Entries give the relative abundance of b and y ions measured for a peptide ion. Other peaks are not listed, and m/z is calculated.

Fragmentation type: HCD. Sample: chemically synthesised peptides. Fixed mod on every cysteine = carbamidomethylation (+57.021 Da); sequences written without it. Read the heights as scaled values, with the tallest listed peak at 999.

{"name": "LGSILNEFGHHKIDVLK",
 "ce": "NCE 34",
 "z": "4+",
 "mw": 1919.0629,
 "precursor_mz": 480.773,
 "msms": {"147.113": [729, "y1"], "171.113": [460, "b2"], "258.145": [480, "b3"], "260.197": [480, "y2"], "359.265": [350, "y3"], "371.229": [200, "b4"], "426.769": [140, "y7²⁺"], "474.292": [180, "y4"], "484.313": [60, "b5"], "495.298": [150, "y8²⁺"], "523.809": [340, "y9²⁺"], "587.376": [250, "y5"], "597.343": [689, "y10²⁺"], "598.356": [190, "b6"], "661.864": [260, "y11²⁺"], "667.354": [90, "b12²⁺"], "715.471": [200, "y6"], "718.886": [879, "y12²⁺"], "775.428": [999, "y13²⁺"], "781.410": [100, "b14²⁺"], "831.970": [80, "y14²⁺"], "852.530": [340, "y7"], "989.589": [60, "y8"], "1046.611": [130, "y9"], "1193.679": [50, "y10"]}}

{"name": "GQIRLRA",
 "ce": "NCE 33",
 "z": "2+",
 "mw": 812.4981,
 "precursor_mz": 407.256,
 "msms": {"186.087": [999, "b2"], "246.156": [174, "y2"], "299.171": [43, "b3"], "314.716": [101, "y5²⁺"], "359.240": [362, "y3"], "362.732": [203, "b6²⁺"], "455.272": [217, "b4"], "568.357": [116, "b5"], "628.425": [43, "y5"]}}

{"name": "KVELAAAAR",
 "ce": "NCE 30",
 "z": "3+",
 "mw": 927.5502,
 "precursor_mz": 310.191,
 "msms": {"159.100": [40, "y3²⁺"], "175.119": [739, "y1"], "194.619": [30, "y4²⁺"], "228.171": [70, "b2"], "246.156": [480, "y2"], "317.193": [959, "y3"], "342.208": [50, "b7²⁺"], "357.213": [240, "b3"], "388.230": [999, "y4"], "459.267": [180, "y5"], "470.297": [270, "b4"], "541.334": [90, "b5"], "612.372": [20, "b6"]}}

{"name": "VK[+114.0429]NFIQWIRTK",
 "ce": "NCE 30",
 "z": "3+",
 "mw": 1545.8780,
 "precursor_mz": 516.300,
 "msms": {"147.113": [70, "y1"], "248.160": [30, "y2"], "259.176": [20, "y4²⁺"], "342.214": [80, "b2"], "352.216": [110, "y5²⁺"], "358.708": [40, "b5²⁺"], "404.262": [130, "y3"], "416.245": [100, "y6²⁺"], "456.257": [90, "b3"], "472.787": [50, "y7²⁺"], "517.346": [400, "y4"], "546.322": [60, "y8²⁺"], "603.325": [999, "b4"], "703.425": [939, "y5"], "716.409": [320, "b5"], "724.412": [260, "y10²⁺"], "831.484": [789, "y6"], "844.468": [120, "b6"], "944.568": [60, "y7"]}}

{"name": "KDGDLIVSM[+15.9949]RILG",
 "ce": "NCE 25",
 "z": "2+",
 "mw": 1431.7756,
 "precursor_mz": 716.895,
 "msms": {"244.129": [333, "b2"], "416.178": [500, "b4"], "529.262": [333, "b5"], "566.295": [166, "b10²⁺"], "622.837": [666, "b11²⁺"], "642.346": [833, "b6"], "679.379": [999, "b12²⁺"], "692.376": [666, "y6"], "741.414": [500, "b7"], "791.444": [833, "y7"], "904.528": [333, "y8"], "1017.612": [333, "y9"], "1189.661": [333, "y11"], "1304.688": [333, "y12"]}}

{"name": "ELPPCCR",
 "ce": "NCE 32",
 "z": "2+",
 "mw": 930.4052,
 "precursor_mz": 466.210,
 "msms": {"175.119": [50, "y1"], "243.134": [40, "b2"], "296.620": [220, "y4²⁺"], "335.150": [20, "y2"], "345.147": [999, "y5²⁺"], "495.180": [40, "y3"], "592.233": [559, "y4"], "689.286": [440, "y5"]}}

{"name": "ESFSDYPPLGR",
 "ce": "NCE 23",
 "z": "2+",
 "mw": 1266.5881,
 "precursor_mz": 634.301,
 "msms": {"175.119": [20, "y1"], "217.082": [40, "b2"], "232.140": [80, "y2"], "270.169": [20, "y5²⁺"], "364.150": [30, "b3"], "442.277": [110, "y4"], "451.182": [30, "b4"], "526.264": [100, "y9²⁺"], "539.330": [999, "y5"], "566.209": [60, "b5"], "569.780": [20, "y10²⁺"], "702.393": [270, "y6"], "729.273": [100, "b6"], "817.420": [180, "y7"], "826.325": [10, "b7"], "904.452": [230, "y8"], "1036.462": [20, "b9"], "1051.521": [70, "y9"]}}

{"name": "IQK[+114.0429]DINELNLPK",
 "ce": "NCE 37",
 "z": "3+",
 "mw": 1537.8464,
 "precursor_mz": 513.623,
 "msms": {"147.113": [140, "y1"], "242.150": [160, "b2"], "244.166": [999, "y2"], "300.161": [20, "b4²⁺"], "357.250": [140, "y3"], "471.293": [170, "y4"], "478.246": [20, "b7²⁺"], "484.288": [40, "b3"], "584.377": [220, "y5"], "599.315": [90, "b4"], "712.399": [40, "b5"], "713.419": [180, "y6"], "827.462": [160, "y7"], "940.546": [50, "y8"], "955.484": [20, "b7"], "1055.573": [60, "y9"]}}

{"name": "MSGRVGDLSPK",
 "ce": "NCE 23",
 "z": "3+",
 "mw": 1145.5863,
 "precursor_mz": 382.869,
 "msms": {"219.080": [10, "b2"], "244.166": [60, "y2"], "331.198": [10, "y3"], "444.282": [50, "y4"], "464.764": [140, "y9²⁺"], "508.280": [999, "y10²⁺"]}}

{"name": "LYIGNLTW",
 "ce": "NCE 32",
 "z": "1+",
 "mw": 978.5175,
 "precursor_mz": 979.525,
 "msms": {"205.097": [160, "y1"], "277.155": [999, "b2"], "306.145": [569, "y2"], "390.239": [110, "b3"], "447.260": [80, "b4"], "561.303": [480, "b5"], "674.387": [290, "b6"], "703.377": [70, "y6"], "775.435": [90, "b7"]}}

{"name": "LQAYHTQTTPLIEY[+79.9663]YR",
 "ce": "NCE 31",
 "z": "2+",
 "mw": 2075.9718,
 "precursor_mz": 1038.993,
 "msms": {"175.119": [120, "y1"], "242.150": [320, "b2"], "313.187": [370, "b3"], "476.250": [80, "b4"], "581.212": [270, "y3"], "613.309": [290, "b5"], "710.255": [120, "y4"], "714.357": [310, "b6"], "801.372": [629, "y12²⁺"], "823.339": [90, "y5"], "882.903": [120, "y13²⁺"], "918.422": [320, "y14²⁺"], "943.463": [90, "b8"], "1033.475": [999, "y7"], "1044.511": [90, "b9"], "1134.523": [310, "y8"], "1235.571": [370, "y9"], "1464.677": [569, "y11"]}}

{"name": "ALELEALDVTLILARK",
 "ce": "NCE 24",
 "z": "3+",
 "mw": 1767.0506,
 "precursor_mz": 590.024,
 "msms": {"185.128": [260, "b2"], "314.171": [150, "b3"], "427.255": [30, "b4"], "487.335": [20, "y4"], "514.827": [50, "y9²⁺"], "556.298": [20, "b5"], "571.369": [90, "y10²⁺"], "600.419": [20, "y5"], "606.887": [220, "y11²⁺"], "671.409": [400, "y12²⁺"], "713.503": [10, "y6"], "727.951": [539, "y13²⁺"], "792.472": [999, "y14²⁺"], "814.551": [30, "y7"], "849.014": [20, "y15²⁺"], "913.619": [10, "y8"], "1028.646": [20, "y9"]}}